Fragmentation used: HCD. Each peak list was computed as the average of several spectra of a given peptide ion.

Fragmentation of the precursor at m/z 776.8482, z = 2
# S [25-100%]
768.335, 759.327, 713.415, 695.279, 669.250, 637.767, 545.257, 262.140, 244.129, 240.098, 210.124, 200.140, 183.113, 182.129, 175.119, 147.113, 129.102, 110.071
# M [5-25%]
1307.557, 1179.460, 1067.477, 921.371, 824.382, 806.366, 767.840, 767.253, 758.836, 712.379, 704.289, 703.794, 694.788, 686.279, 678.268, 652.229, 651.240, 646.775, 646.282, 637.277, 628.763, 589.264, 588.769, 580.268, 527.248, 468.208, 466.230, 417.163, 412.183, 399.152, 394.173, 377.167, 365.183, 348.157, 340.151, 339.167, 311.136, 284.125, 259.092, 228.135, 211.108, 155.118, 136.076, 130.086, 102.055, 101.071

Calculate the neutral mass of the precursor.
The neutral mass is 1551.682 Da, from (m/z − 1.00728) × 2.

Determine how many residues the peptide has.
It has 14 residues.

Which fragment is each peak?
101.071 (a1), 102.055 (E immonium), 129.102 (y1-H2O), 130.086 (y1-NH3), 147.113 (y1), 200.140 (a2), 210.124 (b2-H2O), 211.108 (b2-NH3), 228.135 (b2), 244.129 (y2-H2O), 259.092 (internal-EE), 262.140 (y2), 284.125 (internal-PAD), 339.167 (b3-H2O), 340.151 (b3-NH3), 377.167 (y3), 399.152 (internal-PADD), 468.208 (b4-H2O), 527.248 (y5-H2O), 545.257 (y5), 588.769 (b11++), 589.264 (b11++ iso1), 637.277 (b12-H2O++), 637.767 (b12-NH3++), 646.282 (b12++), 646.775 (b12++ iso1), 694.788 (b13-H2O++), 695.279 (b13-NH3++), 703.794 (b13++), 704.289 (b13++ iso1), 767.840 (p-H2O++), 768.335 (p-NH3++), 1067.477 (y10), 1307.557 (y12-H2O)

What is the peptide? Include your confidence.
QVEEAGDKLPADDK and a potassium ion in place of a proton (+37.956 Da), position not fixed by the fragments
Confidence: firm, 99%

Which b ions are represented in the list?
b2, b11, b12 and b13.

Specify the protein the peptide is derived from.
Chaperone protein DnaK (dnaK, P0A6Y8), residues 549 to 562.

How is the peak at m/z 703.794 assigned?
The peak at m/z 703.794 is the ion b13++, which here means the first 13 residues (QVEEAGDKLPADD), charge 2+.

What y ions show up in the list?
y1, y2, y3, y5 and y10.